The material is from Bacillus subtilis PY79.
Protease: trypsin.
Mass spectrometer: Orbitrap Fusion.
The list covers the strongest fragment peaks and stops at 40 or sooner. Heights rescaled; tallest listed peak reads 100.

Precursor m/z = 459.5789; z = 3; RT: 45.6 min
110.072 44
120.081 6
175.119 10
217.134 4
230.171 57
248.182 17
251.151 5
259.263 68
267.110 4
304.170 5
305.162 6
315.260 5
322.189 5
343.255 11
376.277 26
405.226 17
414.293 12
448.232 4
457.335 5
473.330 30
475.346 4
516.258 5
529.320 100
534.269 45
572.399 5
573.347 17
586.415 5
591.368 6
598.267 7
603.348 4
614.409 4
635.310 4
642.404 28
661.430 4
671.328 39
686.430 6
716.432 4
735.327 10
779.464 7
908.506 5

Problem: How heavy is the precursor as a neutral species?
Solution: 1375.715 Da, the result of (m/z minus 1.00728) times 3.

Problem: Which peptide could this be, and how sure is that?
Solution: [TMT6plex]-LADLHEM[Oxidation]FR
Match confidence: very strong

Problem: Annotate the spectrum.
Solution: 175.12 [y1 +R], 322.19 [y2 +F], 598.27 [y4 +EM[Oxidation]], 735.33 [y5 +H], 343.26 [b1 +[TMT6plex]-L], 414.29 [b2 +A], 529.32 [b3 +D], 642.40 [b4 +L], 779.46 [b5 +H], 908.51 [b6 +E], 305.16 [y2-NH3], 405.23 [y3-CH4SO], 534.27 [y4-CH4SO], 671.33 [y5-CH4SO], 315.26 [a1], 614.41 [a4], 110.07 [imm H], 120.08 [imm F], 230.17 [whole tag]